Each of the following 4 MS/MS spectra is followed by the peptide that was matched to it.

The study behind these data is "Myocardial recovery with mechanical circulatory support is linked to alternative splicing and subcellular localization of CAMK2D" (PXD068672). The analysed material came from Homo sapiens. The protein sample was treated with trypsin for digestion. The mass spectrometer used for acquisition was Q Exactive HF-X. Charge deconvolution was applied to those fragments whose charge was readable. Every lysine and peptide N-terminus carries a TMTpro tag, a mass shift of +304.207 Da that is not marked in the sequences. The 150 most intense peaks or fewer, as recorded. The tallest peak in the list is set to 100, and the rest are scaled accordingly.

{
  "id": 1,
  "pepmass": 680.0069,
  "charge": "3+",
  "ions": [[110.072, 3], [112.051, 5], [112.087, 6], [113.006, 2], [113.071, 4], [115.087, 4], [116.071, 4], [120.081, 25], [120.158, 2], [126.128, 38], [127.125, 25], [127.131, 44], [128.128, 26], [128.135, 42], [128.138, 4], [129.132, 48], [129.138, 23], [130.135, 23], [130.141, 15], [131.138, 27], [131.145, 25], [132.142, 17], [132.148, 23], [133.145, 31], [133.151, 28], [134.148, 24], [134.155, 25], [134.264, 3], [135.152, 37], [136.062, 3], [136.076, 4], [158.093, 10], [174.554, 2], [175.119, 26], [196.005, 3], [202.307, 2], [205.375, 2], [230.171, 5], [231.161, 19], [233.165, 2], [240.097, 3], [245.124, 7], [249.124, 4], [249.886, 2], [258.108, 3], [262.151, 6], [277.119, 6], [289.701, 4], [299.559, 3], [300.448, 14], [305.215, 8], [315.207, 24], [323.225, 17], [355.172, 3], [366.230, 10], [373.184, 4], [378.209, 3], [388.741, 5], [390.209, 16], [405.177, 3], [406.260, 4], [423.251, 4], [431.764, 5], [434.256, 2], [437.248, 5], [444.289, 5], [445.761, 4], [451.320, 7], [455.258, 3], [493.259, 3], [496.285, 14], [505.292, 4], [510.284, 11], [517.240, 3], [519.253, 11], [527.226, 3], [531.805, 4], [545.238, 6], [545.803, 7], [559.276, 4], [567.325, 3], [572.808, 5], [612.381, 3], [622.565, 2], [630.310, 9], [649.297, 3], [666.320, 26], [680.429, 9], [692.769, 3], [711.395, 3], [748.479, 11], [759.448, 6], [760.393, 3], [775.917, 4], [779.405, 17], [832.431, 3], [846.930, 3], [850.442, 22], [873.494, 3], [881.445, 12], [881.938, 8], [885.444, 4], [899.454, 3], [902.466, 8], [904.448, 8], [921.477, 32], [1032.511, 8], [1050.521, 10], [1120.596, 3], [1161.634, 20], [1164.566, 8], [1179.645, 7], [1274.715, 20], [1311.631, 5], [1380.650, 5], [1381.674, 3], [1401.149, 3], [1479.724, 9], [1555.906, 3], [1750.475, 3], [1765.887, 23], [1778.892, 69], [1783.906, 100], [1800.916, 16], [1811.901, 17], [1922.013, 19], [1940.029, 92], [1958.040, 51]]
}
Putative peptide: RVS[+79.9663]FNEAALFEQSR (high, 99%)
Error: -0.8 ppm; Share of listed intensity explained: 58%; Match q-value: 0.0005; Species: Homo sapiens
Explained peaks:
129.13,tag reporter
127.13,tag reporter
128.14,tag reporter
126.13,tag reporter
135.15,tag reporter
921.48,y8
133.15,tag reporter
133.15,tag reporter
131.14,tag reporter
128.13,tag reporter
175.12,y1
666.32,y5
120.08,immonium F
127.13,tag reporter
134.16,tag reporter
131.15,tag reporter
134.15,tag reporter
315.21,b3-H3PO4^2
132.15,tag reporter
129.14,tag reporter
130.14,tag reporter
850.44,y7
1161.63,b8-H3PO4
1274.72,b9-H3PO4
231.16,b1^2
132.14,tag reporter
779.41,y6
390.21,y3
130.14,tag reporter
510.28,b6-H3PO4^2
519.25,y4
158.09,y1-NH3
1050.52,y9
1479.72,y13-H3PO4
630.31,b8^2
904.45,y8-NH3
305.22,tag ion
1164.57,y10
1032.51,y9-H2O
245.12,y2-NH3
545.80,b7-H3PO4^2
112.09,immonium R-NH3
262.15,y2
1380.65,y12-H3PO4
388.74,b4-H3PO4^2
1311.63,y11
445.76,b5-H3PO4^2
373.18,y3-NH3
128.14,tag reporter
775.92,b11-H3PO4^2
559.28,b6^2
832.43,y7-H2O
405.18,int. FEQ
649.30,y5-NH3
760.39,b10^2
711.40,b10-H3PO4^2

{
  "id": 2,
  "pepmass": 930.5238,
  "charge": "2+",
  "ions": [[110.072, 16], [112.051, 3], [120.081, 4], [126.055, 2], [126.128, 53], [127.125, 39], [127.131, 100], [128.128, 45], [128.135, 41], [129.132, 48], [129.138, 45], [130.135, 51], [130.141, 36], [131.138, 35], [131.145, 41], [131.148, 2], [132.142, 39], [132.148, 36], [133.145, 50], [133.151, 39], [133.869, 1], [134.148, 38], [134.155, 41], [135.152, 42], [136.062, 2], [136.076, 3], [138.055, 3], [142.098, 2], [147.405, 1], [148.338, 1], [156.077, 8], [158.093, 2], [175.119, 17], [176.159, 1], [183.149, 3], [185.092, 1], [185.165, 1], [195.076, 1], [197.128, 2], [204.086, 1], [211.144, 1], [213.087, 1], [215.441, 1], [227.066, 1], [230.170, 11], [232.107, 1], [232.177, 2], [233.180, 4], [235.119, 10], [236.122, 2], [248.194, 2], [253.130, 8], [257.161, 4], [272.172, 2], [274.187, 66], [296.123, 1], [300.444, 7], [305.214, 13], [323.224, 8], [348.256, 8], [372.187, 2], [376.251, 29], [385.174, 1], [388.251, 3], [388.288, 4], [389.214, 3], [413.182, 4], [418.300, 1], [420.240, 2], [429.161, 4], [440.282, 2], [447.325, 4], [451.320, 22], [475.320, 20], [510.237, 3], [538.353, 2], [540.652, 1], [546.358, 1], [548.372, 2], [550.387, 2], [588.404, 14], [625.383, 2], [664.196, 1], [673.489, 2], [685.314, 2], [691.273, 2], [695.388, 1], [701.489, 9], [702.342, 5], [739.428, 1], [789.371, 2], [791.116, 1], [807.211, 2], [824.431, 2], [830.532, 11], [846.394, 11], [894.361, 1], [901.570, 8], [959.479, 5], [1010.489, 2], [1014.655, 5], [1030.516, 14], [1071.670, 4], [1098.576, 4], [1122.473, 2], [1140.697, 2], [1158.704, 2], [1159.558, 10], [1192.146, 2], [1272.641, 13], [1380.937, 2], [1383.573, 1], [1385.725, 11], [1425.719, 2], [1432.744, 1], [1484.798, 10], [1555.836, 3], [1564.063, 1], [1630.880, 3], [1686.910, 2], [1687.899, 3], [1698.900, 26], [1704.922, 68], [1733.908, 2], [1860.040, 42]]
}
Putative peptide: AVLLEALGSPSEDVR (high, 99%)
Error: +0.3 ppm; Share of listed intensity explained: 79%; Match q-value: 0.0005; Species: Homo sapiens
Explained peaks:
127.13,tag reporter
274.19,y2
126.13,tag reporter
130.14,tag reporter
133.15,tag reporter
129.13,tag reporter
129.14,tag reporter
128.13,tag reporter
1860.04,parent
135.15,tag reporter
128.14,tag reporter
134.16,tag reporter
131.15,tag reporter
132.14,tag reporter
127.13,tag reporter
133.15,tag reporter
134.15,tag reporter
132.15,tag reporter
130.14,tag reporter
131.14,tag reporter
376.25,b1
475.32,b2
175.12,y1
588.40,b3
1030.52,y10
1272.64,y12
305.21,tag ion
830.53,b5
1385.73,y13
846.39,y8
1159.56,y11
1484.80,y14
701.49,b4
901.57,b6
348.26,a1
959.48,y9
702.34,y6
1014.66,b7
429.16,int. PSED
447.33,a2
1071.67,b8
257.16,y2-NH3
389.21,y3
131.15,tag reporter
1158.70,b9
685.31,y6-NH3
372.19,y3-NH3
158.09,y1-NH3
789.37,y7
673.49,a4
1140.70,b9-H2O
185.09,int. SP

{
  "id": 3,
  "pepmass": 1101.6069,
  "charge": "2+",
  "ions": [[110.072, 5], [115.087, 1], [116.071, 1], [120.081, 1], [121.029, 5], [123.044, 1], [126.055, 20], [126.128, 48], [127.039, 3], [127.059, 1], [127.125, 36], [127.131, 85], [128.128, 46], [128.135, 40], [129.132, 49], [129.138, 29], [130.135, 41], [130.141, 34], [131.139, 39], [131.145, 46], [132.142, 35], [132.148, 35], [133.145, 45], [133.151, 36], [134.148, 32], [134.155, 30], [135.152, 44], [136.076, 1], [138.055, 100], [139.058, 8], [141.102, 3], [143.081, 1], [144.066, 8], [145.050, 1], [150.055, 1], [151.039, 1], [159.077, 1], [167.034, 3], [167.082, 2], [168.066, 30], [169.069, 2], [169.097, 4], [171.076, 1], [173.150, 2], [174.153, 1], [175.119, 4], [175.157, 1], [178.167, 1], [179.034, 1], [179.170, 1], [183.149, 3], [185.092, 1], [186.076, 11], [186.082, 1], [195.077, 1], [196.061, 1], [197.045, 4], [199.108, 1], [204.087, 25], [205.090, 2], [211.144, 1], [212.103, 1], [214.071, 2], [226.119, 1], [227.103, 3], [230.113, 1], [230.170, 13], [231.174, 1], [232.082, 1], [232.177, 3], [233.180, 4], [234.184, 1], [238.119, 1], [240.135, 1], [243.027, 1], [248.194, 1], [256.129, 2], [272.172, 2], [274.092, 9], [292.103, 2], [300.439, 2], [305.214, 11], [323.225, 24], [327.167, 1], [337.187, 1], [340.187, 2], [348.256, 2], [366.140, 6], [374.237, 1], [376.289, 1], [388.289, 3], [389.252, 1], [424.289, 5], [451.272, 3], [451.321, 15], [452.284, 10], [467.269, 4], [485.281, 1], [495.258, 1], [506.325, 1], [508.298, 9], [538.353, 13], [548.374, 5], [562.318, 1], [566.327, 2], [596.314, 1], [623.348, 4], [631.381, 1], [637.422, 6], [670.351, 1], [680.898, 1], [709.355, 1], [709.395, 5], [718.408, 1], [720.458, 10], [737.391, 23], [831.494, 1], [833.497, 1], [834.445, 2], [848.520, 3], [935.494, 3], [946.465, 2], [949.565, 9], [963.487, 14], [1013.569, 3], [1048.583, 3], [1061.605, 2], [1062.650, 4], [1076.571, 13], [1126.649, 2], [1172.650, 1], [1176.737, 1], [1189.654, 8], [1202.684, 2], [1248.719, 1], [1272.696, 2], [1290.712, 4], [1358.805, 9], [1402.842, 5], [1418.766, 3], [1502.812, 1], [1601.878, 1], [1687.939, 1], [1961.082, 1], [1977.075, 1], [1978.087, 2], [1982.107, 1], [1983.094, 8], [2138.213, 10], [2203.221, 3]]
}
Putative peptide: FGGGNPELLTQM[+15.9949]VSK (high, 99%)
Error: -0.9 ppm; Share of listed intensity explained: 68%; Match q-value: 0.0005; Species: Homo sapiens
Explained peaks:
127.13,tag reporter
129.13,tag reporter
126.13,tag reporter
128.13,tag reporter
131.15,tag reporter
133.15,tag reporter
135.15,tag reporter
130.14,tag reporter
128.14,tag reporter
131.14,tag reporter
133.15,tag reporter
127.13,tag reporter
132.15,tag reporter
132.14,tag reporter
130.14,tag reporter
134.15,tag reporter
134.16,tag reporter
129.14,tag reporter
737.39,b5
451.32,y1
963.49,b7
538.35,y2
1076.57,b8
305.21,tag ion
452.28,b1
720.46,y4-CH4SO
949.57,y6-CH4SO
1189.65,b9
637.42,y3
709.40,a5
424.29,a1
1290.71,b10
623.35,b4
1062.65,y7-CH4SO
935.49,a7
848.52,y5-CH4SO
1418.77,b11
1048.58,a8
1013.57,y6
946.47,b7-NH3
566.33,b3
1272.70,b10-H2O
1126.65,y7
340.19,int. PEL
834.45,b6
120.08,immonium F

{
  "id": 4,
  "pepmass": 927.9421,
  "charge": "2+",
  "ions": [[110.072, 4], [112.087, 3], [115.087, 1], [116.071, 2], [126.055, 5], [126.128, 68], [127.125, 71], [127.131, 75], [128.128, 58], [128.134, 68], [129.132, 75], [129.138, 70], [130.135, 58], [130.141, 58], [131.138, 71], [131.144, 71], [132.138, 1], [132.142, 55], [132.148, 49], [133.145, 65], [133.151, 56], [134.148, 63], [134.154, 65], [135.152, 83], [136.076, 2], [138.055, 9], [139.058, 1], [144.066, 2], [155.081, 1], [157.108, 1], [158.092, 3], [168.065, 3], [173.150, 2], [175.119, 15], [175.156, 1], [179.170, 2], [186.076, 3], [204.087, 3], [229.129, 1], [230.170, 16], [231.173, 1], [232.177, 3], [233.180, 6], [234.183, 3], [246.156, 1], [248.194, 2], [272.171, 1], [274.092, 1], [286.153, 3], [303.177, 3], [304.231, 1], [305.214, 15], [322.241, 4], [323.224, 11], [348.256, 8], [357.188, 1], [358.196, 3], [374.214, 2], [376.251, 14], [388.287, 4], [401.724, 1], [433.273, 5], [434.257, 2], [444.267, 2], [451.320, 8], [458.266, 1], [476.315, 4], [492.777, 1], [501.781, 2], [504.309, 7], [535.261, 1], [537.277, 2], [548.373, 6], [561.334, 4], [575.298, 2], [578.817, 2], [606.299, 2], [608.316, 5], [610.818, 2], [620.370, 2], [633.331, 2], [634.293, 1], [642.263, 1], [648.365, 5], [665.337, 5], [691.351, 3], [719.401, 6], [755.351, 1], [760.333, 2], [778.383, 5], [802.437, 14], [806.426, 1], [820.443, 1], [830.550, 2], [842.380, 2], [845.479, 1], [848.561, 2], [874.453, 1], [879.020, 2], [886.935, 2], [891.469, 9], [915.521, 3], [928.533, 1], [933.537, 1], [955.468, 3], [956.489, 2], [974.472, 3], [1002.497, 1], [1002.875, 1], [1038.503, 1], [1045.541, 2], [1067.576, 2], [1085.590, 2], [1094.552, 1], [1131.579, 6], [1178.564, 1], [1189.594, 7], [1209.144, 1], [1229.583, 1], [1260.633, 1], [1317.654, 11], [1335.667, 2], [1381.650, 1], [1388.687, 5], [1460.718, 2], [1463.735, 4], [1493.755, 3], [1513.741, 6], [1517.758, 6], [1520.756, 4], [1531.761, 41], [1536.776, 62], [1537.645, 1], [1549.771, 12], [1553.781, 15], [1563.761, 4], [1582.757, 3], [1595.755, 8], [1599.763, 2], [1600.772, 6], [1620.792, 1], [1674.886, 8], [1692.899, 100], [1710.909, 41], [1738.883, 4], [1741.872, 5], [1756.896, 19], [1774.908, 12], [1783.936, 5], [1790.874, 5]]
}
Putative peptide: AGAGSAT[+79.9663]LSM[+15.9949]AYAGAR (high, 98%)
Error: +1.6 ppm; Share of listed intensity explained: 69%; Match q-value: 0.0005; Species: Homo sapiens
Explained peaks:
135.15,tag reporter
127.13,tag reporter
129.13,tag reporter
131.14,tag reporter
131.14,tag reporter
127.13,tag reporter
129.14,tag reporter
128.13,tag reporter
126.13,tag reporter
134.15,tag reporter
133.15,tag reporter
134.15,tag reporter
130.14,tag reporter
130.14,tag reporter
128.13,tag reporter
133.15,tag reporter
132.14,tag reporter
132.15,tag reporter
305.21,tag ion
175.12,y1
376.25,b1
802.44,b7-H3PO4
891.47,y9-CH4SO
348.26,a1
504.31,b3
719.40,b6
433.27,b2
608.32,y6
778.38,y8-CH4SO
648.37,b5
476.32,a3
561.33,b4
112.09,immonium R-NH3
303.18,y3
158.09,y1-NH3
915.52,b8-H3PO4
691.35,y7-CH4SO
955.47,y9
286.15,y3-NH3
374.21,y4
537.28,y5
842.38,y8
620.37,a5
136.08,immonium Y
157.11,y1-H2O
357.19,y4-NH3
1038.50,y10-H3PO4
132.14,tag reporter
246.16,y2
1381.65,y15-H3PO4
755.35,y7
229.13,y2-NH3